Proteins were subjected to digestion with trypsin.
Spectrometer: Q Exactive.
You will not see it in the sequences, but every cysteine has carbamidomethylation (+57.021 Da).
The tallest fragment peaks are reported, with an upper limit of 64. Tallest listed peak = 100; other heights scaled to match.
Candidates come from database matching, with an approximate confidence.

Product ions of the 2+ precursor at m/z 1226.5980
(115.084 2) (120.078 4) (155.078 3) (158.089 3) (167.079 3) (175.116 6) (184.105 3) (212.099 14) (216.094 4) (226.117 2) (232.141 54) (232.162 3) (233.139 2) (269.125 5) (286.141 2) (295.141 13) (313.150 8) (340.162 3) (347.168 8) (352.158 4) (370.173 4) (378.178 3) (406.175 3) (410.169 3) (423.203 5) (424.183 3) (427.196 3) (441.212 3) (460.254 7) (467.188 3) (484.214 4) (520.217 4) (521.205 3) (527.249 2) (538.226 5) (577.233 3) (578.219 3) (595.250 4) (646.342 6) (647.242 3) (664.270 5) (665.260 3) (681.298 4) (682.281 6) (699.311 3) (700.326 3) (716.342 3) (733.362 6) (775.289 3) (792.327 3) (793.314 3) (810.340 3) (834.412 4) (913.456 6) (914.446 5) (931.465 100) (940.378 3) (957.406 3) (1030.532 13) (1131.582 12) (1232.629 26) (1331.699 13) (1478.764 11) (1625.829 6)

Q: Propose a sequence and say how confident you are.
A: AGPNTNGSQFFVTTVPTSWLDGR (99%)

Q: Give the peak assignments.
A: {"226.117": "b3", "232.141": "y2", "269.125": "int(GPN)", "286.141": "int(PTS)", "295.141": "int(PNT-H2O)", "313.150": "int(PNT)", "340.162": "b4", "347.168": "y3", "370.173": "int(GPNT)", "423.203": "b5-H2O", "424.183": "b5-NH3", "427.196": "int(PNTN)", "441.212": "b5", "460.254": "y4", "484.214": "int(PNTNG)", "538.226": "b6-NH3", "595.250": "b7-NH3", "681.298": "b8-H2O", "682.281": "b8-NH3", "699.311": "b8", "716.342": "y6-NH3", "733.362": "y6", "810.340": "b9-NH3", "834.412": "y7", "913.456": "y8-H2O", "914.446": "y8-NH3", "931.465": "y8", "957.406": "b10-NH3", "1030.532": "y9", "1131.582": "y10", "1232.629": "y11", "1331.699": "y12", "1478.764": "y13", "1625.829": "y14"}

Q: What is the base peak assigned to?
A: The annotation at m/z 931.465 is y8, which stands for the last 8 residues (PTSWLDGR), charge 1+.